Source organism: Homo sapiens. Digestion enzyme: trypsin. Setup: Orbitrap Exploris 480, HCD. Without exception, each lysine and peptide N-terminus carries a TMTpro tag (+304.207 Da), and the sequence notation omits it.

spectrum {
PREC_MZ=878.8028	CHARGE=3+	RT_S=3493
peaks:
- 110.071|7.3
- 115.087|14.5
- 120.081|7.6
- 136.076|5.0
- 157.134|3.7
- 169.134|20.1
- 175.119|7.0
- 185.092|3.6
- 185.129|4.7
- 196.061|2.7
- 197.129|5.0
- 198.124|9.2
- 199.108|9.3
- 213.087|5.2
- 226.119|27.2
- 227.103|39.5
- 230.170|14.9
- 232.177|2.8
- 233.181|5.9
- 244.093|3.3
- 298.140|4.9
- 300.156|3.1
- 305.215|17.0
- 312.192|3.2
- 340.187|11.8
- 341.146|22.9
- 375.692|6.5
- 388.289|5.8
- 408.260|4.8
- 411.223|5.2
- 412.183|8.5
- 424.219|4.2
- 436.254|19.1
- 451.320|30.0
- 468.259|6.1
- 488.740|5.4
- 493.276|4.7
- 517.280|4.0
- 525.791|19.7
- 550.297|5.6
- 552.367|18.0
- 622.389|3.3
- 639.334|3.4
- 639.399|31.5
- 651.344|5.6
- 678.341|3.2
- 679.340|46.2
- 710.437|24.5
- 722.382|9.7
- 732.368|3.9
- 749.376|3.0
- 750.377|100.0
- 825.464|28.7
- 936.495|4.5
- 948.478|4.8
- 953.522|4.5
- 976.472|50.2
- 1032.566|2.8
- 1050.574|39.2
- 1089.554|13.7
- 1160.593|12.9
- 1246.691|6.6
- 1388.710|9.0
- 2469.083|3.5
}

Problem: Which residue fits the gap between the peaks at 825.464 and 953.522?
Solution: The gap amounts to 128.058; the matching residue is glutamine (Q) at residue mass 128.059.

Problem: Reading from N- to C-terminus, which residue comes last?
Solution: Lysine [K].

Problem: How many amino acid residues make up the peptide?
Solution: 20 amino acid residues.

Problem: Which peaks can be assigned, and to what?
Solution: 451.320 is y1 +K | 552.367 is y2 +T | 639.399 is y3 +S | 710.437 is y4 +A | 825.464 is y5 +D | 953.522 is y6 +Q | 1050.574 is y7 +P | 525.791 is y7^2 | 1246.691 is y9 +PV | 436.254 is b1 +M | 493.276 is b2 +G | 550.297 is b3 +G | 679.340 is b4 +E | 750.377 is b5 +A | 976.472 is b7 +PE | 1089.554 is b8 +L | 1160.593 is b9 +A | 1388.710 is b11 +LD | 936.495 is y6-NH3 | 468.259 is y6-H2O^2 | 1032.566 is y7-H2O | 517.280 is y7-NH3^2 | 732.368 is b5-H2O | 408.260 is a1 | 651.344 is a4 | 722.382 is a5 | 948.478 is a7 | 157.134 is internal LA-CO | 169.134 is internal PV-CO | 185.092 is internal DP-CO | 185.129 is internal LA | 197.129 is internal PV | 198.124 is internal PQ-CO | 199.108 is internal PE-CO | 213.087 is internal DP | 226.119 is internal PQ | 227.103 is internal PE | 244.093 is internal QD | 298.140 is internal EAP | 300.156 is internal ALD | 340.187 is internal PEL | 341.146 is internal PQD | 411.223 is internal APEL | 412.183 is internal PQDA | 639.334 is internal PELALD | 305.215 is whole tag

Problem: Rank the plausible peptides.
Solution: MGGEAPELALDPVPQDASTK - very strong

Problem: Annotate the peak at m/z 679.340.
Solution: The ion b4 gives the peak at m/z 679.340; it corresponds to the first 4 residues (MGGE), charge 1+.

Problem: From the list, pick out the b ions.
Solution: b1, b2, b3, b4, b5, b7, b8, b9 and b11.

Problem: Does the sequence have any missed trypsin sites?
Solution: None were missed.

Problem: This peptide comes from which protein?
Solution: Apoptosis regulator BAX (BAX, Q07812), residues 38 to 57.